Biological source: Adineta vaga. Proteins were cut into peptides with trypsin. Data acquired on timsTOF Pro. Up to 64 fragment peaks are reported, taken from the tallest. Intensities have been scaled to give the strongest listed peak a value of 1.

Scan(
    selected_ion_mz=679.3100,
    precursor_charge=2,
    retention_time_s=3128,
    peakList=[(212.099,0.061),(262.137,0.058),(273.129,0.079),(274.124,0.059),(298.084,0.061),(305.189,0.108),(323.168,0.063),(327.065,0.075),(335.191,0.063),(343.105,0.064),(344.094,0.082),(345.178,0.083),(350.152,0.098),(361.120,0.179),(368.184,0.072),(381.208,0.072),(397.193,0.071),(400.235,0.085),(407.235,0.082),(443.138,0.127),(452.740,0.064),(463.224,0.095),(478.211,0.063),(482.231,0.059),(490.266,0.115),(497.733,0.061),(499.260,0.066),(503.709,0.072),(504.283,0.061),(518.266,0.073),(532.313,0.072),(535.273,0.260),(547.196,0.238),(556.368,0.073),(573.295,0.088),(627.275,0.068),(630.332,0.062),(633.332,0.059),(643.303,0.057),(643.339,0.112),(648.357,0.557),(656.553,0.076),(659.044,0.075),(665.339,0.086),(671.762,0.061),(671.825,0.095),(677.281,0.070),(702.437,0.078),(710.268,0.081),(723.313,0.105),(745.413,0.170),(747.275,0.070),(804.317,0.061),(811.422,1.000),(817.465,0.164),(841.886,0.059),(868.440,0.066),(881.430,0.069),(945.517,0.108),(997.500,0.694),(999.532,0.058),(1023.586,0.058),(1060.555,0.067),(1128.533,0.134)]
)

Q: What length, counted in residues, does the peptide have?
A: Length: 11 residues.

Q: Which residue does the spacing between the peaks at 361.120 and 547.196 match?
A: Gap 186.076: tryptophan (W), residue mass 186.079.

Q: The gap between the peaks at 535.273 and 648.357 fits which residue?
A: They sit 113.084 apart, and that matches leucine or isoleucine (L/I) (residue mass 113.084).

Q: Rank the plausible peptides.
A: NDMWYLETSAK (firm, 99%)

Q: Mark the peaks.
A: y_5 at 535.273 | y_6 at 648.357 | y_7 at 811.422 | y_8 at 997.500 | y_8^2 at 499.260 | y_9 at 1128.533 | b_3 at 361.120 | b_4 at 547.196 | b_5 at 710.268 | b_3-H2O at 343.105 | b_3-NH3 at 344.094 | int WY at 350.152

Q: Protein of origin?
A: Ras-related protein Rab-30 (XAT740_LOCUS24979, A0A814Y729, Adineta ricciae), residues 143 to 153; the same sequence is also encoded elsewhere (other genes: 4).